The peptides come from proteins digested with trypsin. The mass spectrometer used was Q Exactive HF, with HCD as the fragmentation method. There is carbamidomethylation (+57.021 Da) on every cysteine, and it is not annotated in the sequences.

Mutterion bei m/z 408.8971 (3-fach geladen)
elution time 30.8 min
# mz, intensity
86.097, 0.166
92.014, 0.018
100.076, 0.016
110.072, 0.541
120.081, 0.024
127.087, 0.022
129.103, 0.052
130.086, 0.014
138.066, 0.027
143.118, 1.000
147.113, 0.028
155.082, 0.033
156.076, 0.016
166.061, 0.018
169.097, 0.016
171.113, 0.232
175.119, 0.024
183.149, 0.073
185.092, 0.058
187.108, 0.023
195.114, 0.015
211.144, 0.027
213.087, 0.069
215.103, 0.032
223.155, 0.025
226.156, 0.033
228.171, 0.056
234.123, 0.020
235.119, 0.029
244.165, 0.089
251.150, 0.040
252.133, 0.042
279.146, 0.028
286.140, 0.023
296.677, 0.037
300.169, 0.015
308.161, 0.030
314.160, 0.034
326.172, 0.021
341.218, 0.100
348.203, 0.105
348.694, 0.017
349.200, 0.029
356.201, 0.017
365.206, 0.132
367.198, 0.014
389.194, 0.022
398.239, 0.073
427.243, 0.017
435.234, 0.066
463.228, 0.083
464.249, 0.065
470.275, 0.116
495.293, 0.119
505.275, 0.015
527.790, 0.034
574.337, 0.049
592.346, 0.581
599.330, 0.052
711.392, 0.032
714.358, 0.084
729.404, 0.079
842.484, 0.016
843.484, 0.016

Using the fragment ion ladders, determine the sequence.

Precursor m/z = 408.8971, charge = 3+, neutral mass = 1223.669 Da.

Stepping through the y ions from the C-terminus, beginning from water plus a proton (19.018):
y1 147.113: +128.095 = K
y2 244.165: +97.052 = P
y3 341.218: +97.053 = P
y4 398.239: +57.021 = G
y5 495.293: +97.054 = P
y6 592.346: +97.053 = P
y7 729.404: +137.058 = H
y8 842.484: +113.080 = L/I
MH+ exceeds the last y ion by 382.19, corresponding to a stretch of undetermined residues

b ladder, starting at 1.007 for a proton, read from the N-terminus:
b2 171.113: +170.106 = a gap, perhaps A + V, or G + L/I
b3 286.140: +115.027 = D

From b 286.140, y 842.484 and the neutral mass: 97.06 = P

Sequence with mass gaps: <gap 170.106>DPLHPPGPPK. L stands for leucine or isoleucine, which have the same mass.

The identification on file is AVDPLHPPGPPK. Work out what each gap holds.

170.106 Da is AV, whose residues add up to 170.106.
The peptide's calculated mass is 1223.666 Da.

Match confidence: confident
Assignments: L/I immonium 86.097, H immonium 110.072, internal PG-28 127.087, y1-18 129.103, y1-17 130.086, a2 143.118, y1 147.113, internal PG 155.082, b2 171.113, internal PL-28 183.149, internal DP-28 185.092, internal VD-28 187.108, internal PP 195.114, internal PL 211.144, internal DP 213.087, internal VD 215.103, internal LH-28 223.155, y2-18 226.156, internal HP 235.119, y2 244.165, internal LH 251.150, internal PPG 252.133, b3 286.140, y6^2+ 296.677, internal DPL 326.172, y3 341.218, internal PLH 348.203, y7^2+ 365.206, internal HPPG 389.194, y4 398.239, internal DPLH 463.228, y9^2+ 470.275, y5 495.293, y10^2+ 527.790, y6 592.346, internal PLHPPG 599.330, y7 729.404, y8 842.484, y8 M+1 843.484